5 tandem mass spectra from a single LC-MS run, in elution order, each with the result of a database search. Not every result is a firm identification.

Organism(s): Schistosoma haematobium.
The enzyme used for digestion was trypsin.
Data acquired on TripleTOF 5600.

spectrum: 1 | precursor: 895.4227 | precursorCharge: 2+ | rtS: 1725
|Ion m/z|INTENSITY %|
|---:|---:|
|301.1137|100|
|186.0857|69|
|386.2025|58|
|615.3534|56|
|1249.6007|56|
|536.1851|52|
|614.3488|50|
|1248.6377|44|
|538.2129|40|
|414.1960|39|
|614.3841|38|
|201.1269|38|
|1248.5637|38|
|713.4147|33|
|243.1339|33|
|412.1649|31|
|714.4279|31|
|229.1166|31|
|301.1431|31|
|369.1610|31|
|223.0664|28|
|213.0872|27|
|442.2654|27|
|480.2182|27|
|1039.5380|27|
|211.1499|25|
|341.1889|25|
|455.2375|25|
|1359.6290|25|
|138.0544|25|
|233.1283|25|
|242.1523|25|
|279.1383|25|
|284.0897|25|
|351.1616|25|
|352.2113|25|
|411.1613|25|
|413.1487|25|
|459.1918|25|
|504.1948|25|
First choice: GQDIQPYC(+57.02)DVPLEQK, highly likely
Intensity explained: 35%
Precursor neutral mass: 1788.831 Da
Fragment matches: y5 614.3488 | y6 713.4147 | y10 1248.5637 | b2 186.0857 | b3 301.1137 | b4 414.1960 | y3-H2O 386.2025 | y11-NH3 1359.6290 | b3-NH3 284.0897 | int PYC(+57.02)D 536.1851

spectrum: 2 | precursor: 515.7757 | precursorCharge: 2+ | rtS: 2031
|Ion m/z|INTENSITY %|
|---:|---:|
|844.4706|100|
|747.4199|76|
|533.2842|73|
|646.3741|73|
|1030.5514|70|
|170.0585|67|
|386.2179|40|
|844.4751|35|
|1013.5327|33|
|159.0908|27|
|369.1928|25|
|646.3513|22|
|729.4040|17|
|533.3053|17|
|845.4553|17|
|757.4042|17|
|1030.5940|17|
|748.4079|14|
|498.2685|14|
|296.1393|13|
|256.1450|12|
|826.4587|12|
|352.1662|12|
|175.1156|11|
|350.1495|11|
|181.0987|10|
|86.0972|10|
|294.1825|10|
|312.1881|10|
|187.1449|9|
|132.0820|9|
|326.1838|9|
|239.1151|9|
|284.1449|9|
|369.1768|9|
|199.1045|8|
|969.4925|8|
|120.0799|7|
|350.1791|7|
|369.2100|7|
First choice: unassigned
Precursor neutral mass: 1029.537 Da

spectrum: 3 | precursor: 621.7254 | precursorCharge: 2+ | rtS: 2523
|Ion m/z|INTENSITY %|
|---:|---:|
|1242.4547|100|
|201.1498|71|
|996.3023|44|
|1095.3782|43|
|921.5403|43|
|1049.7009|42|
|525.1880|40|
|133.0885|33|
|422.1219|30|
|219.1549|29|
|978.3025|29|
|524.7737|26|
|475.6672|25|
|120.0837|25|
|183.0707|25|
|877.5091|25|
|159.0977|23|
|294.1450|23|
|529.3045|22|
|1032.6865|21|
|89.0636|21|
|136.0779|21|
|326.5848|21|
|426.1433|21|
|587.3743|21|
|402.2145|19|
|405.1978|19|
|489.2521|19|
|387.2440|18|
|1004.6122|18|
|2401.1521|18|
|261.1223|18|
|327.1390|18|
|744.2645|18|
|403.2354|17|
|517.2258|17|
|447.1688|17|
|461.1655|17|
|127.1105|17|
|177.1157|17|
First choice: unknown
Precursor neutral mass: 1241.436 Da

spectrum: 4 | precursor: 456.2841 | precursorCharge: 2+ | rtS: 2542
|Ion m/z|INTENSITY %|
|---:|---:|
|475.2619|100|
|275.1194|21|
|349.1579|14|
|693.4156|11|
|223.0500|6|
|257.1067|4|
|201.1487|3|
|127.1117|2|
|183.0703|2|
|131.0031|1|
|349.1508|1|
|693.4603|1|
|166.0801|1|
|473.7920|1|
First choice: unassigned
Precursor neutral mass: 910.554 Da

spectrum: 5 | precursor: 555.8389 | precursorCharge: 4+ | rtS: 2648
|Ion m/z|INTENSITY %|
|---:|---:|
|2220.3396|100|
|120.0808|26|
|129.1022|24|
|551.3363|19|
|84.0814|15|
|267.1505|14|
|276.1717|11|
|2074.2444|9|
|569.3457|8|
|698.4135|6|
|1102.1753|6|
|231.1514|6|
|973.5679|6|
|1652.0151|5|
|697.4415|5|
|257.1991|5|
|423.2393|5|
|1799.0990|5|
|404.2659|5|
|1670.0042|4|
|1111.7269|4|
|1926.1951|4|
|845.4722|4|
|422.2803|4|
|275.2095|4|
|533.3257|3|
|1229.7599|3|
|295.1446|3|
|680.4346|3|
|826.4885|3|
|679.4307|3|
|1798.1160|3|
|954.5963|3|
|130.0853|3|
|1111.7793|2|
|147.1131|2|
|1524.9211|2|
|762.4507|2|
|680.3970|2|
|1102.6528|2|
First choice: not identified
Precursor neutral mass: 2219.326 Da